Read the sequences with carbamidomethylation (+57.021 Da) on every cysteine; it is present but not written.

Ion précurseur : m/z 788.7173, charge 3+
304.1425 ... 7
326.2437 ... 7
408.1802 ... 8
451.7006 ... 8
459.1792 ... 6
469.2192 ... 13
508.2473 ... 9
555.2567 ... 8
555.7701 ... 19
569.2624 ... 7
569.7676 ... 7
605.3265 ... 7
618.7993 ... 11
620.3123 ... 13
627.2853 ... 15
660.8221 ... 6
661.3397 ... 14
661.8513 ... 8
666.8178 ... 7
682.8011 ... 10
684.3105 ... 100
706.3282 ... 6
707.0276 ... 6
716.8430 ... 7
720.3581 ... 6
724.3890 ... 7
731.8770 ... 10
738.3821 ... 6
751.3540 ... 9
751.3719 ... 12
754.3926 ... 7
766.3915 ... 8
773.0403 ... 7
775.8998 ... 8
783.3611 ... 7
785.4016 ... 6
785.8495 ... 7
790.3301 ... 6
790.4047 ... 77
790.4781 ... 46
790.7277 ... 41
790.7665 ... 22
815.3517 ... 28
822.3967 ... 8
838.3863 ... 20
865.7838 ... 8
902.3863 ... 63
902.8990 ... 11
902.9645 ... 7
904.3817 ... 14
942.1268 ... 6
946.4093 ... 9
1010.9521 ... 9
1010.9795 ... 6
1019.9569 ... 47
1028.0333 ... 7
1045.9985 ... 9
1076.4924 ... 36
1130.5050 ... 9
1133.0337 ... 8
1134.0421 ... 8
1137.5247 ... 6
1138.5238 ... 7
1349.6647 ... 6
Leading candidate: VLIFSPHPDDDIISMGGTFM(ox)R (prob. 99%)
Modifications: oxidation on M20
Molecular formula: C105H162N26O32S2
Share of listed intensity explained: 51%
Bonds covered: 13 of 20
Neutral mass: 2363.130 Da
Peaks accounted for:
ion	m/z
y(3)	469.2192
y(5)	627.2853
y(6)	684.3105
y(7)	815.3517
y(7)^2	408.1802
y(8)	902.3863
y(8)^2	451.7006
y(9)^2	508.2473
y(14)^2	785.8495
y(16)^2	902.8990
y(17)^2	946.4093
y(18)^2	1019.9569
y(19)^2	1076.4924
y(20)^2	1133.0337
b(3)	326.2437
b(11)^2	618.7993
b(12)	1349.6647
b(13)^2	731.8770
y(2)-H2O	304.1425
y(6)-CH4SO	620.3123
y(7)-CH4SO	751.3540
y(8)-CH4SO	838.3863
y(10)-H2O^2	555.7701
y(18)-H2O^2	1010.9521
b(14)-H2O^2	766.3915

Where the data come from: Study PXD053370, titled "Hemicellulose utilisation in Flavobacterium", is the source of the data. Derived from Flavobacterium sp. F52. Conditions of this sample: material: whole cells; medium: minimal A medium with glucose. Proteins were digested with trypsin. The mass spectrometer used for acquisition was Orbitrap Fusion.